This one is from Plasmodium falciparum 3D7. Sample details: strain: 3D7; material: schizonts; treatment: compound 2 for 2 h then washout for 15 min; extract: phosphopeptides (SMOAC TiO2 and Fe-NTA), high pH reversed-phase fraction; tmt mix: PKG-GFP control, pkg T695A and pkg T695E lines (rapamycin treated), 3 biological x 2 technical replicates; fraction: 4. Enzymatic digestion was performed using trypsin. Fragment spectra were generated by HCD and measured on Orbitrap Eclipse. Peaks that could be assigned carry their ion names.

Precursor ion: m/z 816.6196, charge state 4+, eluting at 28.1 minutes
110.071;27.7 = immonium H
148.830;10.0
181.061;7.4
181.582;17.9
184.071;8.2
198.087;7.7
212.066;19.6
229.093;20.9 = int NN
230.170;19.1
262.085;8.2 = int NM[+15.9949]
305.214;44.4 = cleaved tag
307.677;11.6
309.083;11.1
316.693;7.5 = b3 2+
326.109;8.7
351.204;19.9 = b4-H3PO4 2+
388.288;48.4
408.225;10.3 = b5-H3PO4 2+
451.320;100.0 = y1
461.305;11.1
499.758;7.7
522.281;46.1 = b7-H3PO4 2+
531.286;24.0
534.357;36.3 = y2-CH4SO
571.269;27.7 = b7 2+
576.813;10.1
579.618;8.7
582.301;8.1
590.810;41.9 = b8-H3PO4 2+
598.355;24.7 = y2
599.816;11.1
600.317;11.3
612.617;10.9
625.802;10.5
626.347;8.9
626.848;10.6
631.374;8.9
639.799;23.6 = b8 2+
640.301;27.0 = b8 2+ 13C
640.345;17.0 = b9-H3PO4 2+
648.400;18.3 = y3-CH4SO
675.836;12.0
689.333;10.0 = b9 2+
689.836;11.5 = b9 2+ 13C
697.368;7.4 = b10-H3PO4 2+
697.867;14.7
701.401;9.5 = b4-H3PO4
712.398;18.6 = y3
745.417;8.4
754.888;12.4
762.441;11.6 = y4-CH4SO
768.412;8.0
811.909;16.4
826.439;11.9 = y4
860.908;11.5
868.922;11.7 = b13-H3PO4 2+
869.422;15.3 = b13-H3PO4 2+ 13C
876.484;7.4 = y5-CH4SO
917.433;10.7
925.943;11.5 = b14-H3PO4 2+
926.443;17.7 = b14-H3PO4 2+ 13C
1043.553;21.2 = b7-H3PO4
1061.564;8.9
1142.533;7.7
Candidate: [+304.2071]-GRNS[+79.9663]NLDHVNNNDNM[+15.9949]NNNNNM[+15.9949]K[+304.2071]
Estimated confidence: 0.99
Modifications: a TMTpro tag on the N-terminus, phosphorylation on S4, oxidation on M15, oxidation on M21 and a TMTpro tag on K22
Calculated monoisotopic mass: 3262.4490 Da
Matched intensity: 61%
Bond coverage: 8 of 21
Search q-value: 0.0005
Source protein: Uncharacterized protein (PF3D7_1207000, Q8I5X5)
Protein positions: 677-698
Organism: Plasmodium falciparum
Observed mass: 3262.449 Da
Residues the ladder does not order: G1-N3, S4-D7, N10-N18